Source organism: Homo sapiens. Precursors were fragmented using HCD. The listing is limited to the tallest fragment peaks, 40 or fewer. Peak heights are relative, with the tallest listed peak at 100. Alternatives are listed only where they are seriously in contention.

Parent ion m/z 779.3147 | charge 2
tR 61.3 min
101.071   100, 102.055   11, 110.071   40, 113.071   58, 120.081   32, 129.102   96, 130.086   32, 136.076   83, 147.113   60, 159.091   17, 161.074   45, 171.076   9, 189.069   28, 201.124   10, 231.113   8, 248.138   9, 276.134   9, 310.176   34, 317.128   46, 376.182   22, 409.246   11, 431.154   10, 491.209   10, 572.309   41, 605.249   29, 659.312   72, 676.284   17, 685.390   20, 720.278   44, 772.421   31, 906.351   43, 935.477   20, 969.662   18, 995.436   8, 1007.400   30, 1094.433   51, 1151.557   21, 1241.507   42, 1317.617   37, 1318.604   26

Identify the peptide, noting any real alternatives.
* GMQFSTWDNDNDK (99%)

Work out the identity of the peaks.
| m/z | ion |
|---|---|
| 101.071 | imm(Q) |
| 129.102 | y1-H2O |
| 147.113 | y1 |
| 1094.433 | y9 |
| 317.128 | b3 |
| 161.074 | a2 |
| 720.278 | y6 |
| 906.351 | y7 |
| 1241.507 | y10 |
| 120.081 | imm(F) |
| 130.086 | y1-NH3 |
| 1007.400 | y8 |
| 605.249 | y5 |
| 189.069 | b2 |
| 376.182 | y3 |
| 159.091 | imm(W) |
| 676.284 | y11-H2O^2+ |
| 491.209 | y4 |
| 276.134 | QF internal |
| 248.138 | QF-CO internal |

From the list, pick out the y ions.
y1, y3, y4, y5, y6, y7, y8, y9 and y10.